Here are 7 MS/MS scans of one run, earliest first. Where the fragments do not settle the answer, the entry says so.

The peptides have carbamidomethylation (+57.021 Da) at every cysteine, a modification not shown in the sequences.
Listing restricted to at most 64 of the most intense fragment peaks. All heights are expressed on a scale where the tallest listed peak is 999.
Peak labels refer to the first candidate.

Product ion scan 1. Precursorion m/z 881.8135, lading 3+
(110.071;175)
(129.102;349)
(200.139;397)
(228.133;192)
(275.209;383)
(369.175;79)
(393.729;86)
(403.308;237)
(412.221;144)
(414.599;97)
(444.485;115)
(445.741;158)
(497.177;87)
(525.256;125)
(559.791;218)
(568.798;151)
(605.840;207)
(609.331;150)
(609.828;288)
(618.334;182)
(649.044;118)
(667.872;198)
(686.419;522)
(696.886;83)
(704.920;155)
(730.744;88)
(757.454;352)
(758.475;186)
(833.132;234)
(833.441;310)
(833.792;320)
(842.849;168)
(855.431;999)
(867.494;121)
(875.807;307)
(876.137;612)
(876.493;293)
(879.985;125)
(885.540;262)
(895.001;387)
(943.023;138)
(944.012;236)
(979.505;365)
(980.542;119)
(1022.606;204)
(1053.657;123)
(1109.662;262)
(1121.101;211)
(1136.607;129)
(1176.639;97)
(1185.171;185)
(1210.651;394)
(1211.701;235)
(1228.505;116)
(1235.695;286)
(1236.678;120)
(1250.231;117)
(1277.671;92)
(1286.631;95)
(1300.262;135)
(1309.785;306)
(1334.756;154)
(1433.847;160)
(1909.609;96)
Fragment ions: [(110.071, "immonium H"), (129.102, "y(1)-H2O"), (200.139, "a(2)"), (228.133, "b(2)"), (275.209, "y(2)"), (403.308, "y(3)"), (412.221, "internal PGEK"), (559.791, "b(10)-H2O++"), (605.840, "y(11)++"), (686.419, "y(6)"), (757.454, "y(7)"), (855.431, "b(7)"), (867.494, "y(8)-H2O"), (875.807, "prec-H2O+++"), (876.137, "prec-NH3+++"), (895.001, "y(17)++"), (944.012, "y(18)-NH3++"), (979.505, "b(18)++"), (1210.651, "y(11)")]
Candidates:
* NILDRQDPPSVVVTSHQAPGEKKK [0.90]
Calculated monoisotopic mass: 2642.4140 Da
Precursor mass error: +1.8 ppm
Precursor neutral mass: 2642.419 Da
Order not shown by the fragments: N1-I2, L3-D7, P8-V13, T14-Q17, P19-E21

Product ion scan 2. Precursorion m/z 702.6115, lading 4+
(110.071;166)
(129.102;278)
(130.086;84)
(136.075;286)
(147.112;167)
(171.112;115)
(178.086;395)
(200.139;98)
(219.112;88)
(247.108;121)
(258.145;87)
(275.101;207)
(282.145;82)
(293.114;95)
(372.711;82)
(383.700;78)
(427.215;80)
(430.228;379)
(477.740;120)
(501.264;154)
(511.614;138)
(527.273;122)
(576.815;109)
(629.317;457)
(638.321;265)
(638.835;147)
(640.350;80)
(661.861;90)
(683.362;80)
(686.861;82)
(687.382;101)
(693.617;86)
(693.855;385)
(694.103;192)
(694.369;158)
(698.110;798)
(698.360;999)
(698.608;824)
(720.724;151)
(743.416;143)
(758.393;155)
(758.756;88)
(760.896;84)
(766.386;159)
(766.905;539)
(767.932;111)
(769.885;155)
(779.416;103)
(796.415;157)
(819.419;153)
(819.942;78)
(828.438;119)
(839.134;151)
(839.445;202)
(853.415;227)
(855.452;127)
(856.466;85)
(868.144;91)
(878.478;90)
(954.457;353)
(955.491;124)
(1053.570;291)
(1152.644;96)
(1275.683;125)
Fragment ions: [(110.071, "immonium H"), (129.102, "y(1)-H2O"), (130.086, "y(1)-NH3"), (136.075, "immonium Y"), (147.112, "y(1)"), (178.086, "a(1)"), (258.145, "y(2)-H2O"), (275.101, "b(2)-H2O"), (282.145, "internal PPS"), (293.114, "b(2)"), (383.700, "y(7)++"), (427.215, "y(8)++"), (430.228, "y(4)"), (477.740, "y(9)++"), (501.264, "y(5)"), (511.614, "y(15)+++"), (527.273, "y(10)++"), (576.815, "y(11)++"), (629.317, "y(6)"), (638.321, "b(10)++"), (698.110, "prec-H2O++++"), (698.360, "prec-NH3++++"), (698.608, "prec-NH3++++ isotope"), (743.416, "b(6)-H2O"), (758.393, "y(21)+++"), (766.386, "y(7)"), (766.905, "y(15)++"), (769.885, "b(13)-H2O++"), (796.415, "y(22)+++"), (819.419, "b(14)-H2O++"), (828.438, "b(14)++"), (853.415, "y(8)"), (954.457, "y(9)")]
Candidates:
* [+42.0106]-YSKNILDRQDPPSVVVTSHQAPGEK [0.99]
Calculated monoisotopic mass: 2806.4250 Da
Precursor mass error: -2.9 ppm
Precursor neutral mass: 2806.417 Da
Order not shown by the fragments: Y1-S2, I5-D10, P11-V14, P22-E24

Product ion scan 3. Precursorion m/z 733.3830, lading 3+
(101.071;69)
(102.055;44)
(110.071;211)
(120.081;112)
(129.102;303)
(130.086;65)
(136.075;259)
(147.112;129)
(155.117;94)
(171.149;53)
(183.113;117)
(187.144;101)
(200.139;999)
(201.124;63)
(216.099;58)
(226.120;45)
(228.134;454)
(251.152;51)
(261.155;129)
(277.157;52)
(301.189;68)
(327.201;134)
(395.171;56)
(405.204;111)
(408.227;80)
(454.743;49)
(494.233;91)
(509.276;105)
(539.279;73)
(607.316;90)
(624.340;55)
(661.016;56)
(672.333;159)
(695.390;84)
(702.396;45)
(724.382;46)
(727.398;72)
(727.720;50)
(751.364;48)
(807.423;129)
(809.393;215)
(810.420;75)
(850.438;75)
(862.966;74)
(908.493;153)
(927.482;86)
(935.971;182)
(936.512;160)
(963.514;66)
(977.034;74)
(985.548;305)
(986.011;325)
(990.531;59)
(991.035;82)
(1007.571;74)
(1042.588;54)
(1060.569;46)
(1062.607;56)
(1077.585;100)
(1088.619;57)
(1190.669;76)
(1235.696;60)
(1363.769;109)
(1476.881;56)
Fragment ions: [(101.071, "immonium Q"), (102.055, "immonium E"), (110.071, "immonium H"), (120.081, "immonium F"), (129.102, "y(1)-H2O"), (130.086, "y(1)-NH3"), (136.075, "immonium Y"), (147.112, "y(1)"), (200.139, "a(2)"), (228.134, "b(2)"), (251.152, "internal HI"), (261.155, "y(2)"), (327.201, "b(3)"), (405.204, "y(6)++"), (408.227, "y(3)"), (454.743, "y(7)++"), (494.233, "internal VEQH"), (509.276, "y(4)"), (539.279, "b(9)++"), (672.333, "y(5)"), (807.423, "y(13)++"), (809.393, "y(6)"), (935.971, "y(15)++")]
Candidates:
* NLVEQHIQDIVVHYTFNK as its M+1 isotope [0.90]
Calculated monoisotopic mass: 2196.1328 Da
Precursor neutral mass: 2197.127 Da (M+1 peak)
Order not shown by the fragments: N1-L2, E4-Q5, H6-D9, I10-V11

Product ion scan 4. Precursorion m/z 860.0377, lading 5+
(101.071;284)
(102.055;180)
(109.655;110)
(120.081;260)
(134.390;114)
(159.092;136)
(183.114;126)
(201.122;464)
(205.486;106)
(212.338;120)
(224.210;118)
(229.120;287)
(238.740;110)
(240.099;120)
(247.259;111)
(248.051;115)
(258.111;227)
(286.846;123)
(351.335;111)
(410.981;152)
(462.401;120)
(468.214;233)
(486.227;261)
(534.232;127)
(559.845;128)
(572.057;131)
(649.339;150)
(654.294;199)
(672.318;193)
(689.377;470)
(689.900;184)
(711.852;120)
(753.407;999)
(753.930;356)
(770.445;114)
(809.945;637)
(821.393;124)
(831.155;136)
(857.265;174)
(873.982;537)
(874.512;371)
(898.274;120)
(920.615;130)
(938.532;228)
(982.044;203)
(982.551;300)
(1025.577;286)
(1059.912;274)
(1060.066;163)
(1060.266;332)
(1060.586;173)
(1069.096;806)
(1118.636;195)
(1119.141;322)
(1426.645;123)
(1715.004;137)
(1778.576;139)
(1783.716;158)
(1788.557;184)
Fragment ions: [(101.071, "immonium Q"), (102.055, "a(1)"), (120.081, "immonium F"), (159.092, "immonium W"), (201.122, "a(2)"), (229.120, "b(2)"), (468.214, "b(4)-H2O"), (486.227, "b(4)"), (654.294, "b(5)-H2O"), (689.377, "y(11)++"), (753.407, "y(12)++"), (809.945, "y(13)++"), (873.982, "y(14)++"), (982.551, "y(8)-NH3")]
Candidates:
* EVEQWFATQTEELNKQVVSSSEQLQSYQAEIIELRR [0.60]
Precursor neutral mass: 4295.152 Da

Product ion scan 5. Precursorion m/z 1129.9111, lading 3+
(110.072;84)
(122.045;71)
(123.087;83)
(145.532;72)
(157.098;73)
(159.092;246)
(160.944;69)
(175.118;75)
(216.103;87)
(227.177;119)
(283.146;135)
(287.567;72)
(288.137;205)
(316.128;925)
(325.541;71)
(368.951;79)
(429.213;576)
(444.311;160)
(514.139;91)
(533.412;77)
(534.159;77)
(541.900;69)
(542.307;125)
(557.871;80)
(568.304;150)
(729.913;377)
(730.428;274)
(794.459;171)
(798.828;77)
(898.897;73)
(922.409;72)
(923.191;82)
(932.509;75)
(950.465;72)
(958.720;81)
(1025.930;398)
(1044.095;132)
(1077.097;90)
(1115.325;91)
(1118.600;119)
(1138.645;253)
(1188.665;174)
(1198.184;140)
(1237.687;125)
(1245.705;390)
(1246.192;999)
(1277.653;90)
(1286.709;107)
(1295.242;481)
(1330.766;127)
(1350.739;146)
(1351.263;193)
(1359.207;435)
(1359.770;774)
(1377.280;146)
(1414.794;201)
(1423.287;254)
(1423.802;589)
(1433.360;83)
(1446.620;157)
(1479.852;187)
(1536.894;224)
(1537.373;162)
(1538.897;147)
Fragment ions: [(159.092, "immonium W"), (175.118, "y(1)"), (288.137, "a(2)"), (316.128, "b(2)"), (429.213, "b(3)"), (444.311, "y(3)"), (542.307, "b(4)"), (568.304, "y(9)++"), (729.913, "y(12)++"), (1359.207, "y(24)++")]
Candidates:
* WELLQQVNTSTGTNNLEPLLENYIGDLRR as its M+1 isotope [0.60]
* WELLQ[+0.9840]QVNTSTGTNNLEPLLENYIGDLRR [0.25]
Precursor neutral mass: 3386.711 Da (M+1 peak)

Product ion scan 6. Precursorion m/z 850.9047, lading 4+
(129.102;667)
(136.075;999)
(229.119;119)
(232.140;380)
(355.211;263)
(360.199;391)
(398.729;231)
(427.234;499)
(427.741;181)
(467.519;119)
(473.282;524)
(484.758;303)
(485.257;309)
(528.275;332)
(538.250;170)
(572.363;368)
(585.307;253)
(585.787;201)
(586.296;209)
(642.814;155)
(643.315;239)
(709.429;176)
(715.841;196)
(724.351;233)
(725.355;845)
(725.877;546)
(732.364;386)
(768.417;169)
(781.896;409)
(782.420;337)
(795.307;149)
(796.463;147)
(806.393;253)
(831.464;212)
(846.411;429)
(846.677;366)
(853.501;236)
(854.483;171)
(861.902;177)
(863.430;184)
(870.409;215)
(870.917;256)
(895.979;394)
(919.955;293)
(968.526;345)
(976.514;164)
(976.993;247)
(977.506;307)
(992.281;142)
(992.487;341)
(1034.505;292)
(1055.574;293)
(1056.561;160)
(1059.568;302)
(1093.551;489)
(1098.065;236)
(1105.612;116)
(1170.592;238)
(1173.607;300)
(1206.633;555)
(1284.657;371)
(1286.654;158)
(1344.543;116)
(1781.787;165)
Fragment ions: [(136.075, "immonium Y"), (232.140, "y(2)"), (355.211, "y(6)++"), (360.199, "y(3)"), (398.729, "y(7)++"), (427.234, "y(8)++"), (473.282, "y(4)"), (484.758, "y(9)++"), (485.257, "y(9)++ isotope"), (528.275, "y(10)++"), (538.250, "b(9)-H2O++"), (585.307, "b(5)"), (585.787, "y(11)++"), (725.355, "b(12)++"), (732.364, "b(6)"), (781.896, "b(13)++"), (846.411, "prec-H2O++++")]
Candidates:
* AREDIFMETLKDIVEYYNDSN[+0.9840]GSHVLQGR [0.85]
Calculated monoisotopic mass: 3399.6041 Da
Precursor mass error: -4.2 ppm
Precursor neutral mass: 3399.590 Da
Order not shown by the fragments: A1-I5, M7-D12, V14-N18, H24-V25, G28-R29

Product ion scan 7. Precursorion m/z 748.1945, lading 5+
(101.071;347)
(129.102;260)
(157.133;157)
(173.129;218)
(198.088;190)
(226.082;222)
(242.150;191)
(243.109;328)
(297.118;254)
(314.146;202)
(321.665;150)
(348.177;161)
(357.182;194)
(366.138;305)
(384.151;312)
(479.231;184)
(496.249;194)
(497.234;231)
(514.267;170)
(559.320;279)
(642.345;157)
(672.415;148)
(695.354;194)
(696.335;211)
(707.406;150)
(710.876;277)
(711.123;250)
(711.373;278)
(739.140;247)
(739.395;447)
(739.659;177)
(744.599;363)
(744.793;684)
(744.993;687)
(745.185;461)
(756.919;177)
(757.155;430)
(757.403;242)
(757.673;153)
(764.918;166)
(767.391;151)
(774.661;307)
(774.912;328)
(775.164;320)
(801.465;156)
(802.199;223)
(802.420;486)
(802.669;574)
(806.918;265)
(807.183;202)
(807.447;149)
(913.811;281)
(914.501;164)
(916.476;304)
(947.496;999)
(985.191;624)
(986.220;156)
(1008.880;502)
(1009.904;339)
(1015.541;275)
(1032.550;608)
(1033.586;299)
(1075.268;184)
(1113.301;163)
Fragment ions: [(101.071, "a(1)"), (226.082, "b(2)-NH3"), (242.150, "internal LQ"), (243.109, "b(2)"), (297.118, "b(3)-NH3"), (314.146, "b(3)"), (384.151, "b(4)-NH3"), (496.249, "b(5)-H2O"), (497.234, "b(5)-NH3"), (514.267, "b(5)"), (559.320, "y(5)"), (695.354, "b(7)-H2O"), (696.335, "b(7)-NH3"), (744.599, "prec-H2O^5"), (744.793, "prec-NH3^5"), (744.993, "prec-NH3^5 isotope"), (913.811, "y(25)+++"), (916.476, "y(8)"), (947.496, "y(26)+++"), (985.191, "y(27)+++"), (1008.880, "y(28)+++"), (1015.541, "y(9)"), (1032.550, "y(29)+++")]
Candidates:
* QNASLQAAITDAEQRGELALKDAQAKVDELEAALR [0.90]
Calculated monoisotopic mass: 3735.9391 Da
Precursor mass error: -0.8 ppm
Precursor neutral mass: 3735.936 Da
Order not shown by the fragments: Q1-N2, S4-L5, D11-K26, D28-L30, E31-R35

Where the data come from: The material is from Homo sapiens. The proteins underwent trypsin digestion. Note that fragmentation was by HCD.